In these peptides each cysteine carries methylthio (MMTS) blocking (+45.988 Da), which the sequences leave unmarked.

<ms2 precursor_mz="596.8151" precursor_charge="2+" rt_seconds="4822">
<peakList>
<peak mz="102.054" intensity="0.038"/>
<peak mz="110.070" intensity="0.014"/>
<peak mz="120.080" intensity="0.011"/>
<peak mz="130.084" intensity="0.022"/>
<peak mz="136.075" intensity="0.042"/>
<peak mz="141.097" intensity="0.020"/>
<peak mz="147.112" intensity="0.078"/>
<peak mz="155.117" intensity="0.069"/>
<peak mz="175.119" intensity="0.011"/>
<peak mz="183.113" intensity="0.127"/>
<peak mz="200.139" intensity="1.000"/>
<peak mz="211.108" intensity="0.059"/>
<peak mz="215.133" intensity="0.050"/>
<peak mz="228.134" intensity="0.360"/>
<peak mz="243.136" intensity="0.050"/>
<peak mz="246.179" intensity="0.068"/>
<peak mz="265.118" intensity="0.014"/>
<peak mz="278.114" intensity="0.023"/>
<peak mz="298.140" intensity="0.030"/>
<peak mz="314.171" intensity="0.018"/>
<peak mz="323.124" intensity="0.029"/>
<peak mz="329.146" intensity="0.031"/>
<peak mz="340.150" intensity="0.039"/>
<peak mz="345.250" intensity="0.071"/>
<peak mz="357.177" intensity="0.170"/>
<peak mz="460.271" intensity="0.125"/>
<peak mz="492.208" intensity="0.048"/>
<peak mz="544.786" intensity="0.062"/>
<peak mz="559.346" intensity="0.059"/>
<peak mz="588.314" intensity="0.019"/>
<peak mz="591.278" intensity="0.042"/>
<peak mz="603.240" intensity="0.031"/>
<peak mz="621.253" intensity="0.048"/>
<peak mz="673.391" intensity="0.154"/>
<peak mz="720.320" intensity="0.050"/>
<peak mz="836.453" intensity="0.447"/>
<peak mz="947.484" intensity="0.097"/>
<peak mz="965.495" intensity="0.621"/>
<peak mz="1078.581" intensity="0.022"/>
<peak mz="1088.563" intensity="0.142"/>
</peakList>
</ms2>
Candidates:
1) NLEYNVDVVK | very strong, 99%
Modified residues: none
Chemical formula: C53H85N13O18
Matched intensity: 79%
Backbone bonds with an ion: 8 of 9
Species: Heligmosomoides polygyrus
Order not shown by the fragments: V6-D7
Peak labels: 147.112 [y(1)+], 246.179 [y(2)+], 345.250 [y(3)+], 559.346 [y(5)+], 673.391 [y(6)+], 836.453 [y(7)+], 965.495 [y(8)+], 1078.581 [y(9)+], 228.134 [b(2)+], 357.177 [b(3)+], 947.484 [y(8)-H2O+], 211.108 [b(2)-NH3+], 340.150 [b(3)-NH3+], 200.139 [a(2)+], 243.136 [internal LE], 278.114 [internal YN], 314.171 [internal VDV], 329.146 [internal NVD], 492.208 [internal YNVD], 102.054 [immonium E], 136.075 [immonium Y]

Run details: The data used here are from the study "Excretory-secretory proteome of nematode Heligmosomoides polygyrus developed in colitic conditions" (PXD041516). The sample was prepared from Heligmosomoides polygyrus bakeri. Experimental condition: material: excretory-secretory products; time: L4 stage (6 days post infection). The peptides result from digestion with trypsin. The spectra were recorded on LTQ Orbitrap Elite.